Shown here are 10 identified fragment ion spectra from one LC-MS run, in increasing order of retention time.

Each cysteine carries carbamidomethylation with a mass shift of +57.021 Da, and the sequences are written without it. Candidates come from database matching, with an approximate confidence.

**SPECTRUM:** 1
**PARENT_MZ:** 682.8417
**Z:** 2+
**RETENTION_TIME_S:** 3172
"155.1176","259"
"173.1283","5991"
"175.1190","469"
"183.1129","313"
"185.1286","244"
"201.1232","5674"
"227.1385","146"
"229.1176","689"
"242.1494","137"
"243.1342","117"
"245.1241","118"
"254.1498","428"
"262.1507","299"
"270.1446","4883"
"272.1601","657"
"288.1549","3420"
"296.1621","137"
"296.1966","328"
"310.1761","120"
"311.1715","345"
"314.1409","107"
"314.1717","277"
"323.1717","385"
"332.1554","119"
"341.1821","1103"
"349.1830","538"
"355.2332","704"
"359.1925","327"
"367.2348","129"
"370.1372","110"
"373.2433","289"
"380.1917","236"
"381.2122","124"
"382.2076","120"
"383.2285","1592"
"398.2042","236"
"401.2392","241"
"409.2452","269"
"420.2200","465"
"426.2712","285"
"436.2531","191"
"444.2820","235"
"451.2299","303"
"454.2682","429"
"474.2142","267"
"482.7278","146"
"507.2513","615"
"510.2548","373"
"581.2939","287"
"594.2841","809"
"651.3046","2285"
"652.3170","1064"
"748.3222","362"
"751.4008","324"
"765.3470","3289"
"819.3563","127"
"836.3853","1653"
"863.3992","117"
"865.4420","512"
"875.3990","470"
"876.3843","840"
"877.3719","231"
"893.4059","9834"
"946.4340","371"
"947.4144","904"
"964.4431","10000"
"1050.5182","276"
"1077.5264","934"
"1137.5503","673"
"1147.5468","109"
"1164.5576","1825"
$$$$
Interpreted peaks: 964.4431 = y11+ | 893.4059 = y10+ | 173.1283 = a2+ | 201.1232 = b2+ | 270.1446 = b3-H2O+ | 288.1549 = b3+ | 765.3470 = y8+ | 651.3046 = y7+ | 1164.5576 = y13+ | 836.3853 = y9+ | 383.2285 = b4-H2O+ | 1077.5264 = y12+ | 947.4144 = y11-NH3+ | 876.3843 = y10-NH3+ | 594.2841 = y6+ | 272.1601 = internal SIA | 507.2513 = y5+ | 349.1830 = y3+ | 875.3990 = y10-H2O+ | 175.1190 = y1+ | 420.2200 = y4+ | 454.2682 = b5-H2O+ | 254.1498 = internal SIA-H2O | 946.4340 = y11-H2O+ | 748.3222 = y8-NH3+ | 183.1129 = b2-H2O+ | 262.1507 = y2+ | 373.2433 = a4+ | 474.2142 = y11-NH3++ | 185.1286 = internal IA | 401.2392 = b4+ | 482.7278 = y11++ | 242.1494 = internal IAG | 819.3563 = y9-NH3+ | 332.1554 = y3-NH3+ | 245.1241 = y2-NH3+
Sequence: SLSIAGANGSSASSR, probability 0.99
Modified residues: none; Precursor error: -0.2 ppm; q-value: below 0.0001; From protein: Anaerobically-induced outer membrane porin OprE (oprE, G3XDA5)
Probable second peptide in the scan: VESGQNVAAEAYK (2+), giving 229.1176 = b2+ | 310.1761 = y2+ | 381.2122 = y3+ | 510.2548 = y4+ | 581.2939 = y5+ | 751.4008 = y7+ | 865.4420 = y8+ | 1050.5182 = y10+ | 1137.5503 = y11+

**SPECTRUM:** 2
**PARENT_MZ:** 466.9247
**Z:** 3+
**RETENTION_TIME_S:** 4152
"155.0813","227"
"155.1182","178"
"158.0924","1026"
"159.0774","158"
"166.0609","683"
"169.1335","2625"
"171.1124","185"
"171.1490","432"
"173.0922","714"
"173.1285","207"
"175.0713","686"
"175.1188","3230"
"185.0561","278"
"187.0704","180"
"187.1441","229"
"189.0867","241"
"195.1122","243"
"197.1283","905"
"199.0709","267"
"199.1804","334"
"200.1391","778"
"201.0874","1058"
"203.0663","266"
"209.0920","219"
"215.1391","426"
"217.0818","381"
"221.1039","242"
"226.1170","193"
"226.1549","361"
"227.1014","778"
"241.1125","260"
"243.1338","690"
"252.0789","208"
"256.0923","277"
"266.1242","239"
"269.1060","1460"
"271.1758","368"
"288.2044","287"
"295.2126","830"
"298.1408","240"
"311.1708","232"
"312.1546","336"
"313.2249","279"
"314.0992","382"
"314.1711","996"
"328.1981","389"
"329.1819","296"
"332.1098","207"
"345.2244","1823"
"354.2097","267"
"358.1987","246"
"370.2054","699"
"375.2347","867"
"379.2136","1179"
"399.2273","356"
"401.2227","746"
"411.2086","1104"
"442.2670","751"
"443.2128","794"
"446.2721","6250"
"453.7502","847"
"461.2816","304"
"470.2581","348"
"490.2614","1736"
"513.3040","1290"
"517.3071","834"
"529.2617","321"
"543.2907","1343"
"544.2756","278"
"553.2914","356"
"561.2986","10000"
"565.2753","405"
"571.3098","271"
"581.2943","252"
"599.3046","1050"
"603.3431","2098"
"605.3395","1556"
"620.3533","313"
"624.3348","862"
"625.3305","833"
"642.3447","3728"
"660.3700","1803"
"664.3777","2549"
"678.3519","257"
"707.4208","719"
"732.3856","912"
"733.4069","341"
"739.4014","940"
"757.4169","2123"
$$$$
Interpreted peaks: 561.2986 = y5+ | 446.2721 = y4+ | 642.3447 = b6+ | 175.1188 = y1+ | 169.1335 = internal PV-CO | 757.4169 = y7+ | 345.2244 = y3+ | 660.3700 = y6+ | 543.2907 = y5-H2O+ | 513.3040 = b5+ | 379.2136 = y7++ | 201.0874 = internal EA | 158.0924 = y1-NH3+ | 314.1711 = internal LEA | 739.4014 = b7+ | 197.1283 = internal PV | 624.3348 = b6-H2O+ | 295.2126 = b3-H2O+ | 443.2128 = internal LEAE | 227.1014 = internal EP | 200.1391 = b2+ | 442.2670 = b4+ | 173.0922 = internal EA-CO | 370.2054 = b7++ | 243.1338 = internal LE | 215.1391 = internal LE-CO | 328.1981 = y3-NH3+ | 217.0818 = internal DT | 271.1758 = y2-NH3+ | 312.1546 = internal PVD | 288.2044 = y2+ | 313.2249 = b3+ | 544.2756 = y5-NH3+ | 199.0709 = internal DT-H2O | 189.0867 = internal DT-CO | 298.1408 = internal AEP | 209.0920 = internal EP-H2O | 171.1124 = internal GL | 159.0774 = internal TG
Sequence: AKLEAEPVDTGLR, probability 0.99
Modified residues: none; Precursor error: +0.6 ppm; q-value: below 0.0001; From protein: Insulin-cleaving metalloproteinase outer membrane protein (icmP, Q9HW32)

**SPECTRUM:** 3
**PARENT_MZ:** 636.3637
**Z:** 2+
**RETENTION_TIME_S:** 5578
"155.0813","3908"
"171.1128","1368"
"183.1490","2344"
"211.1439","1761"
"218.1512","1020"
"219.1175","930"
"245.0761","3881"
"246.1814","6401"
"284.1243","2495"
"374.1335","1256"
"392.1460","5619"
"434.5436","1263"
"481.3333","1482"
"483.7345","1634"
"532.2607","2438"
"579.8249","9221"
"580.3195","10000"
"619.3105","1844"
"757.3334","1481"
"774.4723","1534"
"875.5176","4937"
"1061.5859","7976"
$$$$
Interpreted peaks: 579.8249 = y11++ | 1061.5859 = y10+ | 246.1814 = y2+ | 875.5176 = y8+ | 155.0813 = internal PG | 284.1243 = internal PGE | 183.1490 = a2+ | 211.1439 = b2+ | 774.4723 = y7+
Sequence: LPGETSNTLLVK, probability 0.90
Modified residues: none; Precursor error: -0.3 ppm; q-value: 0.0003; From protein: Cysteine synthase B (cysM, Q9I526)

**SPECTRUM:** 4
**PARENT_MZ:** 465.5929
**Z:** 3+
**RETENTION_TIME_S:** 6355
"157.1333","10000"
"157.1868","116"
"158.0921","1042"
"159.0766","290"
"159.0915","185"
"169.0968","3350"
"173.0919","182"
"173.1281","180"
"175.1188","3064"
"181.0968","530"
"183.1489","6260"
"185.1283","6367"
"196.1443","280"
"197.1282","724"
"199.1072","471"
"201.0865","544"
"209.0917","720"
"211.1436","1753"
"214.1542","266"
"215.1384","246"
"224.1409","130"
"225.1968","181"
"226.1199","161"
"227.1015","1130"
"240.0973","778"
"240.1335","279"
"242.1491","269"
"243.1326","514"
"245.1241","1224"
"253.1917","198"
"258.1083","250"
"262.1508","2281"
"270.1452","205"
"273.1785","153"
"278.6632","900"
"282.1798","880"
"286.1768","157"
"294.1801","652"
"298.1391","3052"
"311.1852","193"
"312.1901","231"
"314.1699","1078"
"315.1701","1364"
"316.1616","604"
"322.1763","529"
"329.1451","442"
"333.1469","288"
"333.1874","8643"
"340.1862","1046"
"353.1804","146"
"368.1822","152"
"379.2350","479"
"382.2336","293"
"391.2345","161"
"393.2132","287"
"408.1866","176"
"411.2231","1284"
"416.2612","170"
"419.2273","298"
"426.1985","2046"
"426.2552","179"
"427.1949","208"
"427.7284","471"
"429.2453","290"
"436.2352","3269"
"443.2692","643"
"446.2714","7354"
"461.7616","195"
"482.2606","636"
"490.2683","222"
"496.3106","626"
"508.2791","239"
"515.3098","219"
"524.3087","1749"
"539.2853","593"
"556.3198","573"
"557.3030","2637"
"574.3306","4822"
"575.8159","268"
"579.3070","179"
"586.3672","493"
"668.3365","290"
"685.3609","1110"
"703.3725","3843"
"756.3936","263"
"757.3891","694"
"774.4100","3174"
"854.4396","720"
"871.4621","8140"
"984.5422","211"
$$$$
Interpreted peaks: 157.1333 = a2+ | 333.1874 = y3+ | 871.4621 = y8+ | 446.2714 = y4+ | 185.1283 = b2+ | 183.1489 = internal PI-CO | 574.3306 = y5+ | 703.3725 = y6+ | 169.0968 = internal PA | 436.2352 = y8++ | 774.4100 = y7+ | 175.1188 = y1+ | 298.1391 = internal PAE | 557.3030 = y5-NH3+ | 262.1508 = y2+ | 426.1985 = internal PAEQ | 211.1436 = internal PI | 524.3087 = b5+ | 411.2231 = b4+ | 245.1241 = y2-NH3+ | 227.1015 = internal EP | 685.3609 = y6-H2O+ | 314.1699 = b3+ | 340.1862 = internal LEP | 158.0921 = y1-NH3+ | 278.6632 = y5-H2O++ | 282.1798 = internal IPA | 240.0973 = internal EQ-H2O | 209.0917 = internal EP-H2O | 854.4396 = y8-NH3+ | 757.3891 = y7-NH3+ | 496.3106 = a5+ | 316.1616 = y3-NH3+ | 539.2853 = internal PAEQL | 556.3198 = y5-H2O+ | 201.0865 = internal AE | 322.1763 = internal LEP-H2O | 243.1326 = internal LE | 379.2350 = internal PIPA | 199.1072 = internal EP-CO | 329.1451 = internal AEQ | 429.2453 = y4-NH3+ | 159.0766 = internal AS | 393.2132 = b4-H2O+ | 242.1491 = internal QL | 214.1542 = internal QL-CO | 756.3936 = y7-H2O+ | 258.1083 = internal EQ | 215.1384 = internal LE-CO | 508.2791 = internal PIPAE | 984.5422 = y9+ | 173.0919 = internal AE-CO | 286.1768 = a3+
Sequence: ALEPIPAEQLASR, probability 0.99
Modified residues: none; Precursor error: +0.2 ppm; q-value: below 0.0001; From protein: Glucose-6-phosphate 1-dehydrogenase (zwf, O68282)

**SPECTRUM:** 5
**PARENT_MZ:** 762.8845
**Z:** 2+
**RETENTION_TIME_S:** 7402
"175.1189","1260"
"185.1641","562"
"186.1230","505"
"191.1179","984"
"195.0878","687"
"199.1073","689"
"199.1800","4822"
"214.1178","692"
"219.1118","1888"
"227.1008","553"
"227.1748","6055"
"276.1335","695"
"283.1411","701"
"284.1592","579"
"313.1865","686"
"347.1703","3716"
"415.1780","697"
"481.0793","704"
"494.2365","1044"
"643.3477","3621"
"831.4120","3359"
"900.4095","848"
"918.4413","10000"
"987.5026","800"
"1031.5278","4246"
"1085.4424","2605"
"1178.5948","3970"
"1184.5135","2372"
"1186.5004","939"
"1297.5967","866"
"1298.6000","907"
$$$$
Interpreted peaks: 918.4413 = y9+ | 1031.5278 = y10+ | 1178.5948 = y11+ | 347.1703 = b3+ | 643.3477 = y6+ | 831.4120 = y8+ | 219.1118 = b2+ | 175.1189 = y1+ | 494.2365 = b4+ | 191.1179 = a2+ | 283.1411 = internal PQG | 276.1335 = internal QF
Sequence: FAQFISGMPQGSVR, probability 0.99
Modified residues: none; Precursor error: -0.7 ppm; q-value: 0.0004; From protein: Exopolyphosphatase (ppx, Q9ZN70)

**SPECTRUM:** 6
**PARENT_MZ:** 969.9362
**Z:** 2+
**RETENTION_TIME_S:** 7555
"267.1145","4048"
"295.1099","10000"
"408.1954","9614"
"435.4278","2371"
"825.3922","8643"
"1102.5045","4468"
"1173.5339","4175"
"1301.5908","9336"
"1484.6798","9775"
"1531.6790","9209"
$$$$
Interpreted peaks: 295.1099 = b2+ | 408.1954 = b3+ | 1301.5908 = y12+ | 1531.6790 = y14+ | 825.3922 = y7+ | 1102.5045 = y9+ | 1173.5339 = y10+ | 267.1145 = a2+
Sequence: M(ox)FITEGAANYPSMTAYR, probability 0.90
Modified residues: oxidation on M1; Precursor error: -3.8 ppm; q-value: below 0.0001; From protein: Ketol-acid reductoisomerase (NADP(+)) (ilvC, Q9HVA2)

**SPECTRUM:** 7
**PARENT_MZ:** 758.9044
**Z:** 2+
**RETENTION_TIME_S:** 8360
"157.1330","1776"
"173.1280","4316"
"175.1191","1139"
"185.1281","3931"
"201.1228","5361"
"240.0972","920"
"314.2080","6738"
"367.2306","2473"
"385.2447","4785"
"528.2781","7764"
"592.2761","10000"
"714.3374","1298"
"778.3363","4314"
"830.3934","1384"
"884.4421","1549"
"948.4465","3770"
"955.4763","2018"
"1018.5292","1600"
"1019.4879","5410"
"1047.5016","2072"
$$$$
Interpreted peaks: 592.2761 = y6+ | 528.2781 = y6-CH4SO+ | 314.2080 = b3+ | 1019.4879 = y11+ | 201.1228 = b2+ | 385.2447 = b4+ | 173.1280 = a2+ | 778.3363 = y8+ | 185.1281 = internal LA | 948.4465 = y10+ | 367.2306 = b4-H2O+ | 157.1330 = internal LA-CO | 884.4421 = y10-CH4SO+ | 714.3374 = y8-CH4SO+
Sequence: SILAIAGLGEPGM(ox)SGK, probability 0.90
Modified residues: oxidation on M13; Precursor error: -1.6 ppm; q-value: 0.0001; From protein: Na(+)-translocating NADH-quinone reductase subunit C (nqrC, Q9HZK8)

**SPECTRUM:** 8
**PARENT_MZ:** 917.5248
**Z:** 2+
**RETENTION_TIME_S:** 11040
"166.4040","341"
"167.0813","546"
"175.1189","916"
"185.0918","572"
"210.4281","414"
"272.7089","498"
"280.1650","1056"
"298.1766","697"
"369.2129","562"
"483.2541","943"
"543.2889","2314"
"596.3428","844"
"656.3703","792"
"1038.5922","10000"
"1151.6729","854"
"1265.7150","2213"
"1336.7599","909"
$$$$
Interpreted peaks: 1038.5922 = y10+ | 543.2889 = y5+ | 1265.7150 = y12+ | 280.1650 = b3-H2O+ | 483.2541 = internal PSLAN | 175.1189 = y1+ | 1336.7599 = y13+ | 1151.6729 = y11+ | 596.3428 = internal PSLANL | 656.3703 = y6+ | 298.1766 = b3+ | 185.0918 = internal PS | 369.2129 = internal PSLA | 167.0813 = internal PS-H2O
Sequence: SLPSLANLPATLLPAAER, probability 0.90
Modified residues: none; Precursor error: -0.5 ppm; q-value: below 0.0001; From protein: Bifunctional glutamine synthetase adenylyltransferase/adenylyl-removing enzyme (glnE, Q9HUF4)

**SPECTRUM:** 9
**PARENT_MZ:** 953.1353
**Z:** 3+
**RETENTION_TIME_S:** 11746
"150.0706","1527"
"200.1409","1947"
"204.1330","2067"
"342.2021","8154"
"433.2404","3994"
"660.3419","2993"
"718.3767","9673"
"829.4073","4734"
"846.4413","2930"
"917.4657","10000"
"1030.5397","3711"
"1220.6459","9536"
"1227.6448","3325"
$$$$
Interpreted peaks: 917.4657 = y10+ | 718.3767 = y8+ | 342.2021 = b3+ | 829.4073 = y9-NH3+ | 433.2404 = y5+ | 1030.5397 = y11+ | 846.4413 = y9+ | 204.1330 = y2+
Sequence: LDLLGACGWEQEELGGVLAQGVESAAGK, probability 0.90
Modified residues: only the fixed ones; Precursor error: -4.3 ppm; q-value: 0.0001; From protein: Outer membrane assembly lipoprotein YfiO (PA5441, Q9HTC5)

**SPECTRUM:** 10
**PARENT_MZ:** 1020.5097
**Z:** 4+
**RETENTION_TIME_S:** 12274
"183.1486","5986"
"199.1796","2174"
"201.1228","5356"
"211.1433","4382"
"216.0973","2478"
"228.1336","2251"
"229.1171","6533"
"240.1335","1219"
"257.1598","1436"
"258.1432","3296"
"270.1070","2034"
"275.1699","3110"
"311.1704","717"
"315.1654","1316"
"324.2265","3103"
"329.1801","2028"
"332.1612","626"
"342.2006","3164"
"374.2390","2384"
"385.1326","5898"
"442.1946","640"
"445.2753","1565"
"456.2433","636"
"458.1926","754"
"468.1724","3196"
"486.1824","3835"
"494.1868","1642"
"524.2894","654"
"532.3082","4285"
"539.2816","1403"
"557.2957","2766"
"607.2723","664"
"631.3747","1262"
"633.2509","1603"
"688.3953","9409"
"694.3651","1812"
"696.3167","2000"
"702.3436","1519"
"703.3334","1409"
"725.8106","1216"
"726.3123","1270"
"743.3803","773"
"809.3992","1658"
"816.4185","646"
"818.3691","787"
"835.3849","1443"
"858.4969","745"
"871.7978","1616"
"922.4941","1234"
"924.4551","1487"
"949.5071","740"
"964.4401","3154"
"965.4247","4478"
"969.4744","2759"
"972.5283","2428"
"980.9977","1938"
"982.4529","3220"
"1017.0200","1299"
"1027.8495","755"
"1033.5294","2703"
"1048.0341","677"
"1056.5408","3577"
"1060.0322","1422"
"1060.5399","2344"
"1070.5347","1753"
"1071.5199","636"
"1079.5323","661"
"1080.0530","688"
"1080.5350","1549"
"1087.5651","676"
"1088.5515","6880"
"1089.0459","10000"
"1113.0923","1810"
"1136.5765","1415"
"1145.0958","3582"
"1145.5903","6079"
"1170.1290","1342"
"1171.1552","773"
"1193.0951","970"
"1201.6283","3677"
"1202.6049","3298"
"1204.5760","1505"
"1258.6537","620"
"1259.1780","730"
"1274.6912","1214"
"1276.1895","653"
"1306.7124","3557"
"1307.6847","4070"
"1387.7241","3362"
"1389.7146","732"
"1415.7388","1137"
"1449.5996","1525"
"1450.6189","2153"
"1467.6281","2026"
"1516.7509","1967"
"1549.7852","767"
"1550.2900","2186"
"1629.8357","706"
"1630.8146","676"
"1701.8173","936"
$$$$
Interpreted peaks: 1089.0459 = y22++ iso1 | 688.3953 = y7+ | 1088.5515 = y22++ | 229.1171 = b2+ | 1145.5903 = y23++ iso1 | 183.1486 = internal PI-CO | 385.1326 = internal PGDD | 201.1228 = a2+ | 965.4247 = b8-NH3+ | 211.1433 = internal PI | 532.3082 = y5+ | 486.1824 = internal PGDDT | 1201.6283 = y24++ | 1145.0958 = y23++ | 1056.5408 = y22-CH4SO++ | 1306.7124 = y26++ | 1387.7241 = y14+ | 1202.6049 = y12+ | 258.1432 = y2-NH3+ | 982.4529 = b8+ | 342.2006 = b3+ | 964.4401 = b8-H2O+ | 275.1699 = y2+ | 324.2265 = internal PII | 557.2957 = b5+ | 216.0973 = internal NT | 972.5283 = y10+ | 374.2390 = y3+ | 1060.5399 = y21++ iso1 | 228.1336 = internal LN | 1450.6189 = b13-NH3+ | 270.1070 = internal PGD | 329.1801 = internal LNT | 1467.6281 = b13+ | 1516.7509 = y15+ | 980.9977 = y19++ | 694.3651 = y14++ | 1113.0923 = y23-CH4SO++ | 1070.5347 = y11-NH3+ | 494.1868 = internal NTYD | 445.2753 = y4+ | 1449.5996 = b13-H2O+ | 702.3436 = b6-H2O+ | 924.4551 = y18++ | 835.3849 = b7+ | 257.1598 = y2-H2O+ | 1060.0322 = y21++ | 1136.5765 = y23-NH3++ | 703.3334 = b6-NH3+ | 539.2816 = b5-H2O+ | 315.1654 = internal EGK | 631.3747 = y6+ | 1274.6912 = y26-CH4SO++ | 818.3691 = b7-NH3+ | 858.4969 = y9+ | 311.1704 = internal LNT-H2O | 1629.8357 = y16+ | 1087.5651 = y11+ | 1079.5323 = y22-H2O++ | 456.2433 = b4+ | 332.1612 = internal ALM(ox)
Sequence: DLLNTYDFPGDDTPIIIGSALM(ox)ALEGKDDNGIGVSAVQK, probability 0.99
Modified residues: oxidation on M22; Precursor error: +0.1 ppm; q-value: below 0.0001; From protein: Elongation factor Tu (tufA, P09591)

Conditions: Source organism: Pseudomonas aeruginosa PAO1. The sample: material: cells; medium: M9 minimal medium; time: 16 h (mid-log phase). The proteins were cleaved with trypsin. The experiment used Q Exactive as its mass spectrometer.